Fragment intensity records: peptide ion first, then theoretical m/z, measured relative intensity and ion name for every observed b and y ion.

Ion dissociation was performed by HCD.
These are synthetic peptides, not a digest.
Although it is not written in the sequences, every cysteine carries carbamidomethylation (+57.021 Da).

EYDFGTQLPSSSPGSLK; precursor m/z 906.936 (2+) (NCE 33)
147.113 [2%](y1) 260.197 [1%](y2) 293.113 [2%](b2) 347.229 [2%](y3)
404.250 [2%](y4) 408.140 [8%](b3) 430.230 [1%](y9²⁺) 501.303 [37%](y5)
555.209 [1%](b4) 588.335 [9%](y6) 612.230 [2%](b5) 675.367 [6%](y7)
762.399 [5%](y8) 859.452 [100%](y9) 954.420 [2%](b8) 972.536 [21%](y10)
1100.595 [6%](y11) 1201.642 [5%](y12) 1258.664 [10%](y13) 1405.732 [2%](y14)
1520.759 [1%](y15)

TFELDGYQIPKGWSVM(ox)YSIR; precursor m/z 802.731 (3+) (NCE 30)
175.119 [7%](y1) 249.123 [100%](b2) 288.203 [2%](y2) 375.235 [5%](y3)
378.166 [52%](b3) 491.250 [4%](b4) 538.298 [5%](y4) 606.277 [3%](b5)
621.819 [8%](y10²⁺) 670.345 [39%](y11²⁺) 685.334 [6%](y5) 726.887 [9%](y12²⁺)
790.916 [3%](y13²⁺) 826.362 [2%](b7) 871.434 [11%](y7) 872.448 [8%](y14²⁺)
900.959 [15%](y15²⁺) 954.420 [2%](b8) 958.472 [18%](y16²⁺) 1015.014 [14%](y17²⁺)
1057.514 [4%](y8) 1079.536 [18%](y18²⁺) 1114.535 [16%](y9) 1116.538 [5%](b19²⁺)
1242.630 [3%](y10) 1339.683 [46%](y11) 1452.767 [3%](y12)

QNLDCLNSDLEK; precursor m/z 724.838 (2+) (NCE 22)
147.113 [20%](y1) 243.109 [41%](b2) 276.155 [19%](y2) 356.193 [21%](b3)
389.239 [16%](y3) 471.220 [27%](b4) 504.266 [11%](y4) 591.298 [39%](y5)
603.787 [24%](y10²⁺) 705.341 [82%](y6) 818.425 [48%](y7) 978.456 [66%](y8)
1093.483 [100%](y9) 1206.567 [49%](y10) 1320.610 [10%](y11)

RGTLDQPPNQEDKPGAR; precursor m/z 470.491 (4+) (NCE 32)
158.092 [1%](b3²⁺) 175.119 [5%](y1) 200.619 [7%](y4²⁺) 214.130 [5%](b2)
214.634 [1%](b4²⁺) 246.156 [1%](y2) 264.666 [1%](y5²⁺) 272.148 [5%](b5²⁺)
303.178 [4%](y3) 315.178 [24%](b3) 322.180 [2%](y6²⁺) 336.177 [1%](b6²⁺)
371.188 [3%](y10³⁺) 384.704 [1%](b7²⁺) 386.701 [1%](y7²⁺) 400.230 [39%](y4)
403.539 [18%](y11³⁺) 428.262 [35%](b4) 450.730 [3%](y8²⁺) 507.752 [14%](y9²⁺)
526.262 [5%](b14³⁺) 528.325 [22%](y5) 543.289 [84%](b5) 556.278 [76%](y10²⁺)
604.805 [100%](y11²⁺) 643.352 [14%](y6) 671.347 [36%](b6) 772.395 [9%](y7)
900.453 [7%](y8) 1014.496 [6%](y9) 1111.549 [5%](y10)

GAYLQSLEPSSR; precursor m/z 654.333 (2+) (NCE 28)
175.119 [5%](y1) 262.151 [1%](y2) 292.129 [72%](b3) 349.183 [2%](y3)
405.213 [24%](b4) 446.236 [81%](y4) 452.230 [2%](y8²⁺) 508.772 [5%](y9²⁺)
533.272 [6%](b5) 575.278 [41%](y5) 590.304 [4%](y10²⁺) 620.304 [4%](b6)
688.362 [33%](y6) 733.388 [2%](b7) 775.394 [100%](y7) 862.430 [3%](b8)
903.453 [77%](y8) 1016.537 [21%](y9) 1179.600 [2%](y10)